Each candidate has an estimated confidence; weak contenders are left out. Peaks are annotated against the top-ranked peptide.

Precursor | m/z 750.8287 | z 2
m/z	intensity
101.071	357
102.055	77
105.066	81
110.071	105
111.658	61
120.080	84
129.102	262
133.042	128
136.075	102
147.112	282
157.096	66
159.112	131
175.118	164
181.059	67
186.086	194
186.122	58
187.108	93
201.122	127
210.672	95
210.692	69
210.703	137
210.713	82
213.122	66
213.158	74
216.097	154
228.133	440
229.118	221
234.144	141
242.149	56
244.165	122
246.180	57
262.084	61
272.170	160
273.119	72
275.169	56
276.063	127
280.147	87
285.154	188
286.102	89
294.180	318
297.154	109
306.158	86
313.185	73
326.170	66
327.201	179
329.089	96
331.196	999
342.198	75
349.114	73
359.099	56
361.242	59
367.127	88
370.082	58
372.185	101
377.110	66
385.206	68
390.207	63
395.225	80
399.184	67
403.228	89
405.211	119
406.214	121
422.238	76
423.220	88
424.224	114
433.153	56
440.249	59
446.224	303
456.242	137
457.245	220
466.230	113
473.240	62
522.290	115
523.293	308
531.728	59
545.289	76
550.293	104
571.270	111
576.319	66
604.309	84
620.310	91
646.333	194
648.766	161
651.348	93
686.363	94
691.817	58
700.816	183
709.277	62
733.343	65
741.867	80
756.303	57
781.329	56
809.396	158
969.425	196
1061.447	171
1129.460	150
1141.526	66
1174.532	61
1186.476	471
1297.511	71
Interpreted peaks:
- 147.112: y1
- 234.144: y2
- 331.196: y3
- 446.224: y4
- 545.289: y5
- 646.333: y6
- 809.396: y7
- 405.211: y7++
- 969.425: y8
- 1129.460: y9
- 1186.476: y10
- 187.108: b2
- 372.185: b4
- 129.102: y1-H2O
- 313.185: y3-H2O
- 1297.511: y11-NH3
- 648.766: y11-H2O++
- 297.154: b3-H2O
- 159.112: a2
- 273.119: int. SQG
- 399.184: int. VDPS
- 101.071: immonium Q
- 133.042: immonium C(cam)
- 136.075: immonium Y
Best candidate: VSQGC[Carbamidomethyl]C[Carbamidomethyl]YTVDPSK
Est. probability: 0.99
Modifications: carbamidomethylation on C5 and carbamidomethylation on C6
Molecular formula: C61H97N17O23S2
Monoisotopic mass: 1499.6385 Da
Explained intensity: 38%
Bond coverage: 11 of 12
Measured neutral mass: 1499.643 Da
Residues whose order the peaks leave open: V1-S2

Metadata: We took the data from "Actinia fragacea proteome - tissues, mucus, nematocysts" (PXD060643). The sample was prepared from Actinia fragacea. The sample: extract: SDT buffer protein extract, trypsin digest. Proteolysis: trypsin. Instrument of acquisition: Q Exactive HF.